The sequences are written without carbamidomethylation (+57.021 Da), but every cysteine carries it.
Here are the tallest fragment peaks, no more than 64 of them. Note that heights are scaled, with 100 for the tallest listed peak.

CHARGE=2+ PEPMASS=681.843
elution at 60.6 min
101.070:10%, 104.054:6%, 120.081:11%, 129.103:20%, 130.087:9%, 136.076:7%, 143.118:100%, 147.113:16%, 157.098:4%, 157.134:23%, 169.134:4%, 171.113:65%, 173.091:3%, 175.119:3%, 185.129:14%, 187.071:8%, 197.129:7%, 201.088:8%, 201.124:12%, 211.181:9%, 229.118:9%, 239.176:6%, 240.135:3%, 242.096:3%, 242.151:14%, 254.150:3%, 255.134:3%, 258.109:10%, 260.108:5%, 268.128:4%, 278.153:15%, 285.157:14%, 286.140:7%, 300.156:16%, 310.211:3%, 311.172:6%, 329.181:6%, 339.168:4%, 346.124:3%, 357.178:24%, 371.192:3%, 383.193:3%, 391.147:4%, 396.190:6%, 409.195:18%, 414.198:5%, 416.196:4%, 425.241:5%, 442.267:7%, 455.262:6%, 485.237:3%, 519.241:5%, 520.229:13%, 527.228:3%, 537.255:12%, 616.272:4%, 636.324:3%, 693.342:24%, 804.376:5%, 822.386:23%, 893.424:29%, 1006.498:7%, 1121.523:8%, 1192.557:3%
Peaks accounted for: 147.113 (y1); 278.153 (y2); 409.195 (y3); 537.255 (y4); 636.324 (y5); 693.342 (y6); 822.386 (y7); 893.424 (y8); 171.113 (b2); 242.151 (b3); 357.178 (b4); 129.103 (y1-H2O); 130.087 (y1-NH3); 519.241 (y4-H2O); 520.229 (y4-NH3); 804.376 (y7-H2O); 339.168 (b4-H2O); 143.118 (a2); 329.181 (a4); 157.098 (internal GV); 157.134 (internal LA-CO); 173.091 (internal AE-CO); 185.129 (internal LA); 187.071 (internal AD); 201.088 (internal AE); 201.124 (internal DL-CO); 229.118 (internal DL); 258.109 (internal AEG); 260.108 (internal QM); 268.128 (internal EGV-H2O); 285.157 (internal GVQ); 286.140 (internal EGV); 300.156 (internal LAD); 371.192 (internal ADLA); 391.147 (internal QMM); 414.198 (internal EGVQ); 416.196 (internal GVQM); 101.070 (imm(Q)); 104.054 (imm(M))
Best candidate: GLADLAEGVQMMK - 99%
Calculated mass: 1361.6683 Da; Intensity explained: 82%; Protein: Fructose-bisphosphate aldolase class 1 (fda, A0AA87NQC8); Protein positions: 106-118; Stretches of unproven order: G1-L2

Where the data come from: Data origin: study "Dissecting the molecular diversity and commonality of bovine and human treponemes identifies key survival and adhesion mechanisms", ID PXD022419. Conditions of this sample: material: cell pellet. The proteins were cleaved with trypsin. Measured on Q Exactive.